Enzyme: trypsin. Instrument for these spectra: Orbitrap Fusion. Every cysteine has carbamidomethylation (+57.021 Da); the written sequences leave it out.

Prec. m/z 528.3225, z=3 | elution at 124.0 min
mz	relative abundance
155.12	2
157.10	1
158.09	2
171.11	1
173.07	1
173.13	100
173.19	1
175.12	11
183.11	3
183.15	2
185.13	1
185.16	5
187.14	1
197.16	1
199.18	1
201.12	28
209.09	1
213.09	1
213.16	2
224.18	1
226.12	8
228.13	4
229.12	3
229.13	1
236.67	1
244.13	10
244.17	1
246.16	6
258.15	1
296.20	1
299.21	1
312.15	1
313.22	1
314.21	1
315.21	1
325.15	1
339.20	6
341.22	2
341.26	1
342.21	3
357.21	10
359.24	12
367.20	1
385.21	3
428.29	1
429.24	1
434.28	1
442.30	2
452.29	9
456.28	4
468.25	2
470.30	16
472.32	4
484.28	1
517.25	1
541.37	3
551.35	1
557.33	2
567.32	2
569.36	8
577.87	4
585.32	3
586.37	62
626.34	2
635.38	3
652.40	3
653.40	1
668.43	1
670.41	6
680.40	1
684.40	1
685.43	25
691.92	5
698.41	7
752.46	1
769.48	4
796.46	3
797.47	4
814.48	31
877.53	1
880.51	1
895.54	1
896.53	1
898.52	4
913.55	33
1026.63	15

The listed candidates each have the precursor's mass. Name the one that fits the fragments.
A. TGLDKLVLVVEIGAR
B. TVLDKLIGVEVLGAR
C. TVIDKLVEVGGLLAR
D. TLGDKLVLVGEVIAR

The answer is C, TVIDKLVEVGGLLAR.

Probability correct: 99%
Fragment ions:
- 175.12: y1+
- 246.16: y2+
- 359.24: y3+
- 472.32: y4+
- 236.67: y4++
- 586.37: y6+
- 685.43: y7+
- 814.48: y8+
- 913.55: y9+
- 1026.63: y10+
- 577.87: y11++
- 635.38: y12++
- 691.92: y13++
- 201.12: b2+
- 314.21: b3+
- 429.24: b4+
- 557.33: b5+
- 670.41: b6+
- 769.48: b7+
- 898.52: b8+
- 158.09: y1-NH3+
- 342.21: y3-NH3+
- 796.46: y8-H2O+
- 895.54: y9-H2O+
- 183.11: b2-H2O+
- 296.20: b3-H2O+
- 652.40: b6-H2O+
- 880.51: b8-H2O+
- 173.13: a2+
- 157.10: internal VG
- 171.11: internal GL
- 185.13: internal LA
- 185.16: internal VI-CO
- 213.16: internal VI
- 228.13: internal GGL
- 229.12: internal ID
- 244.13: internal DK
- 341.22: internal GGLL
- 341.26: internal KLV
- 357.21: internal IDK
- 385.21: internal VEVG
- 456.28: internal VIDK
- 470.30: internal IDKL